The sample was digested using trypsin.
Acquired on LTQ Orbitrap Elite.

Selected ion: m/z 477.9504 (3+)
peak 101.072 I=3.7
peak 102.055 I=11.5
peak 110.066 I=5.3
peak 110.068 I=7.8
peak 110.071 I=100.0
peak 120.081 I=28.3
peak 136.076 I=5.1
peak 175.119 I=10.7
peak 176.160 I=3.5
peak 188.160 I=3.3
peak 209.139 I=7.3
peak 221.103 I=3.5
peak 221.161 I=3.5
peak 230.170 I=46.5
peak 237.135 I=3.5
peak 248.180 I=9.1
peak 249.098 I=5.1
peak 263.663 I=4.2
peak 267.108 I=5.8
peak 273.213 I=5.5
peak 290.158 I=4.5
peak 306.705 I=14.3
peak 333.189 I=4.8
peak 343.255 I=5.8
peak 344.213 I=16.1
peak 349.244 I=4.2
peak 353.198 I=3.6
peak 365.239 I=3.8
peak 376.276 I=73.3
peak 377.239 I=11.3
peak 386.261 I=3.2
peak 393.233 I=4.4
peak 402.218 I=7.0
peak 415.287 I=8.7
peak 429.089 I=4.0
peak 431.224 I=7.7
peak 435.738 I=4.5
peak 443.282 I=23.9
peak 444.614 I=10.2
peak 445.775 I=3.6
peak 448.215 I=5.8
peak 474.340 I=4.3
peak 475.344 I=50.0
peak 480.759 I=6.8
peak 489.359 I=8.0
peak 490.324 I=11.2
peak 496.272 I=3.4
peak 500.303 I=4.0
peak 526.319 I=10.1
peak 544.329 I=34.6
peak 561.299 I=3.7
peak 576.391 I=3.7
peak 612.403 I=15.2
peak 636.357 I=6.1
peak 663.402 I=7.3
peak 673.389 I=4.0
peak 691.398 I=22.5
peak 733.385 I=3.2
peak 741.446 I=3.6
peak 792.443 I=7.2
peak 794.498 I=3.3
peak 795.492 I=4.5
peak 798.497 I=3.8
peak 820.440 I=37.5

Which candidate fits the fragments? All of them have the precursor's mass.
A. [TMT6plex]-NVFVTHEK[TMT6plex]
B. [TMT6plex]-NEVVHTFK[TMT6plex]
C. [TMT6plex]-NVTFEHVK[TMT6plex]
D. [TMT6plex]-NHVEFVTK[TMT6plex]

The answer is [TMT6plex]-NVTFEHVK[TMT6plex], option C. A count of matched b and y ions gives 3 for A, 2 for B, 10 for C and 3 for D.

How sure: almost certain
Interpreted peaks:
  376.28 y1
  475.34 y2
  612.40 y3
  306.71 y3^2+
  741.45 y4
  344.21 b1
  443.28 b2
  544.33 b3
  691.40 b4
  820.44 b5
  526.32 b3-H2O
  673.39 b4-H2O
  415.29 a2
  663.40 a4
  792.44 a5
  209.14 internal HV-CO
  237.14 internal HV
  249.10 internal EH-H2O
  267.11 internal EH
  102.06 immonium E
  110.07 immonium H
  120.08 immonium F
  230.17 cleaved tag